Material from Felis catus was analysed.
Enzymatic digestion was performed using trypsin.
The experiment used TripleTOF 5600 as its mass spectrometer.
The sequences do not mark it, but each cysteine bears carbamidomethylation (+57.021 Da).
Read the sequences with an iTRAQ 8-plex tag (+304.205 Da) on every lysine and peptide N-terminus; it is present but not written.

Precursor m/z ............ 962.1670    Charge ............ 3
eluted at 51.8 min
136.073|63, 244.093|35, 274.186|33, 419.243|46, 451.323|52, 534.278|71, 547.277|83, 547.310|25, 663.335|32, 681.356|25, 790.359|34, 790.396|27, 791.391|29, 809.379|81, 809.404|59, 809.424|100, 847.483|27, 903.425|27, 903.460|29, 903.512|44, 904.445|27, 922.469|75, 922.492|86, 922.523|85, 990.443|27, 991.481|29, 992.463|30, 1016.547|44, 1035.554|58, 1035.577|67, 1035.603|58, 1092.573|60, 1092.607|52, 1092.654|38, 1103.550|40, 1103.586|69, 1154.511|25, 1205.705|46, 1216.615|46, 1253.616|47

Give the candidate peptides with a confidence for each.
NDFQLIGIQDGYLSLLQDSGEVR - 0.99

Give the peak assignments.
136.073 imm. Y; 244.093 int(QD); 274.186 y2; 534.278 b2; 547.277 y5; 663.335 b3-18; 681.356 b3; 790.359 y7; 791.391 b4-18; 809.404 b4; 903.460 y8; 922.492 b5; 1016.547 y9; 1035.577 b6; 1092.607 b7; 1103.586 y10; 1205.705 b8

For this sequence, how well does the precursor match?
Calculation gives m/z 962.1713, hence an error of -4.5 ppm.